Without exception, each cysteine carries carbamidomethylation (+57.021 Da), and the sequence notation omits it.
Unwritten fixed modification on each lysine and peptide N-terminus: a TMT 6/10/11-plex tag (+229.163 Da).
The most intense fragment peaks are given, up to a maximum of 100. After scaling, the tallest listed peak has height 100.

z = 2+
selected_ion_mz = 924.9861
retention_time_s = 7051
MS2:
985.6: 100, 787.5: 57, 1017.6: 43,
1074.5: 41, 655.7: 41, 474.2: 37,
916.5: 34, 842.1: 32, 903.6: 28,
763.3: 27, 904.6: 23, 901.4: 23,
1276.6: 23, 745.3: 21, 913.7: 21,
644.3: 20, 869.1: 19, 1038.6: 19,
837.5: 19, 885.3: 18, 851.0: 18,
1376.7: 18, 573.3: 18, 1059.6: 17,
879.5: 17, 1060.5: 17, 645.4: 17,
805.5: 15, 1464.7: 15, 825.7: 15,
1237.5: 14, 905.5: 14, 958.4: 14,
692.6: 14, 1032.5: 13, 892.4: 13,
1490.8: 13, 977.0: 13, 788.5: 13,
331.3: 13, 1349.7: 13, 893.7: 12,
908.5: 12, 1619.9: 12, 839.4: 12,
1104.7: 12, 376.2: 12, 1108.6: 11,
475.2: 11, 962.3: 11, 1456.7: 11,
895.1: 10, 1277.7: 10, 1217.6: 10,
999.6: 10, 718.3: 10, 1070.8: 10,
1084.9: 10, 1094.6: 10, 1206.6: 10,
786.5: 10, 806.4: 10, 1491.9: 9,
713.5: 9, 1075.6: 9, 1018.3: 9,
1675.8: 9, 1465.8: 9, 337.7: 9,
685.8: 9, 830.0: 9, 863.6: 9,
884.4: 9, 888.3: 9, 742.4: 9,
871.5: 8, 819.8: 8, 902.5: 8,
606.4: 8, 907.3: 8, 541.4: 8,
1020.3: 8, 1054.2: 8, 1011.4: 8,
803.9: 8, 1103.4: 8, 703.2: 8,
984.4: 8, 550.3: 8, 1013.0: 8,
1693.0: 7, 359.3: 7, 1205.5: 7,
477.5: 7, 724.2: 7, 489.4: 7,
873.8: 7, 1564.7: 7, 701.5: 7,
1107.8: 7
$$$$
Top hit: EDVATWQQSSLSLR (confidence 0.90)
Monoisotopic mass: 1847.9580 Da
Precursor error: -0.2 ppm
Cleavages seen: 6 of 13
Neutral mass: 1847.958 Da
Order not shown by the fragments: W6-Q7, Q8-R14
Peaks accounted for:
- 359.3: b1
- 474.2: b2
- 475.2: b2 M+1
- 573.3: b3
- 644.3: b4
- 745.3: b5
- 901.4: y8-NH3
- 902.5: y8-NH3 M+1
- 903.6: a6
- 1059.6: b7
- 1276.6: y11
- 1277.7: y11 M+1
- 1456.7: b11-H2O
- 1490.8: y13
- 1491.9: y13 M+1

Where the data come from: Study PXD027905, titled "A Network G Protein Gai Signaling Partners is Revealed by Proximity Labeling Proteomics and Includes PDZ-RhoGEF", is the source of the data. Organism: Homo sapiens. Proteins were cut into peptides with trypsin. Spectra were recorded on Orbitrap Fusion using CID fragmentation. The fragment scans are low resolution (about ±0.5 m/z).